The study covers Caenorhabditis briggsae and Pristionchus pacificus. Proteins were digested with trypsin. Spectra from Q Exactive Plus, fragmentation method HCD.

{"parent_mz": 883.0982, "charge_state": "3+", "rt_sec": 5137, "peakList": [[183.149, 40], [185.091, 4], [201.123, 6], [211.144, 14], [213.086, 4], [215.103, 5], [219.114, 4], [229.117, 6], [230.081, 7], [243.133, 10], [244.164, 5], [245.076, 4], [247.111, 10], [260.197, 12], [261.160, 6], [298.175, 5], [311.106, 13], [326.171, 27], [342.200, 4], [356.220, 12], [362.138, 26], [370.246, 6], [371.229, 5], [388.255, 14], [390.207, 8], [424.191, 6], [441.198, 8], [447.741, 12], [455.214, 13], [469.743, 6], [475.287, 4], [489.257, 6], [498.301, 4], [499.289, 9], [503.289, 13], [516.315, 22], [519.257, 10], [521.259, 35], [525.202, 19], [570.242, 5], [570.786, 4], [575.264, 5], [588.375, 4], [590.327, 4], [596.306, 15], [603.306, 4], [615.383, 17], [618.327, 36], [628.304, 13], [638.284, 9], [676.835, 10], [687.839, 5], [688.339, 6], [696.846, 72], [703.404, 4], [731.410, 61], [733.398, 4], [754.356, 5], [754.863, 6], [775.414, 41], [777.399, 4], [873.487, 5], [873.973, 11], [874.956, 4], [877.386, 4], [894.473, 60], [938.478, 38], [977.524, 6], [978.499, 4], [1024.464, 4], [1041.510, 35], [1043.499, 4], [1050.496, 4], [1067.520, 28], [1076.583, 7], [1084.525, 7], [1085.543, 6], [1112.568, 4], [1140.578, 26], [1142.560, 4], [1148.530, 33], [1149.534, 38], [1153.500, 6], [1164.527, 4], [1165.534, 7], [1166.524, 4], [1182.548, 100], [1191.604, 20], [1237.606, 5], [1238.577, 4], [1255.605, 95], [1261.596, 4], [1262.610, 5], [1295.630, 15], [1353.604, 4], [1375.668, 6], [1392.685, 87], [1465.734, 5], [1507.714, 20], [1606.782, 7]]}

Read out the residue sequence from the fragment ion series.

The 3+ precursor at m/z 883.0982 corresponds to a neutral mass of 2646.273 Da.

We read the y series from the C-terminus, starting from water plus a proton (19.018):
y2 260.197: +241.179 = a gap that may be K + L/I (this step gives no order)
y3 388.255: +128.058 = Q
y4 516.315: +128.060 = Q
y5 615.383: +99.068 = V
y6 775.414: +160.031 = C(+57.02)
y7 938.478: +163.064 = Y
y8 1067.520: +129.042 = E
y9 1182.548: +115.028 = D
y10 1295.630: +113.082 = L/I
y11 1392.685: +97.055 = P
y12 1507.714: +115.029 = D
y13 1606.782: +99.068 = V
Beyond the last y ion, up to the whole peptide (MH+): 1040.50 = a gap of unknown composition

b-ion ladder, read starting at the N-terminus, from a single proton (1.007):
b 519.257: +518.250 = a gap of unknown composition
b 618.327: +99.070 = V
b 731.410: +113.083 = L/I
b 894.473: +163.063 = Y
b 1041.510: +147.037 = M(+15.99)
b 1140.578: +99.068 = V
b 1255.605: +115.027 = D
b 1465.734: +210.129 = a gap that may be L/I + P (this step gives no order)

Reading, N- to C-terminus: <gap 518.250>VLYM[Oxidation]VDPLDEYC[Carbamidomethyl]VQQ<gap 241.179> (unresolved stretches are given as masses). L = Leu or Ile.

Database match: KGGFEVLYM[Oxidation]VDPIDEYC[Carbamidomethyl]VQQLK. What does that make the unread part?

KGGFE weighs 518.249, for the gap of 518.250.
LK weighs 241.179, for the gap of 241.179.
Peptide mass: 2646.271 Da (calculated).

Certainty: 99%
Matched peaks: y(9) 1182.55; b(11) 1255.61; y(11) 1392.69; y(11)^2+ 696.85; b(7) 731.41; b(8) 894.47; y(6) 775.41; internal-PI-CO 183.15; y(7) 938.48; b(6) 618.33; b(9)^2+ 521.26; b(9) 1041.51; y(8) 1067.52; internal-DPI 326.17; internal-M[Oxidation]VD 362.14; b(10) 1140.58; y(4) 516.32; y(12) 1507.71; b(11)-CH4SO 1191.60; internal-YM[Oxidation]VD 525.20; y(5) 615.38; y(10) 1295.63; y(3) 388.26; internal-PI 211.14; internal-PIDE 455.21; b(11)^2+ 628.30; internal-YM[Oxidation] 311.11; b(8)^2+ 447.74; y(2) 260.20; b(12)^2+ 676.84; internal-M[Oxidation]V 247.11; b(5) 519.26; y(4)-NH3 499.29; internal-DPID 441.20; b(10)-CH4SO 1076.58; y(13) 1606.78; y(12)^2+ 13C 754.86; internal-LYM[Oxidation] 424.19; internal-EV 229.12; y(3)-H2O 370.25; y(11)-NH3 1375.67; y(7)^2+ 469.74; y(11)-NH3^2+ 688.34; internal-EV-CO 201.12; y(12)^2+ 754.36; y(3)-NH3 371.23; internal-VD 215.10; y(11)-H2O^2+ 687.84; b(13) 1465.73; internal-DP 213.09; y(8)-NH3 1050.50; internal-M[Oxidation]V-CO 219.11; internal-DE 245.08; y(4)-H2O 498.30; internal-DP-CO 185.09; a(6) 590.33; b(11)-NH3 1238.58; internal-EVL 342.20; y(9)-H2O 1164.53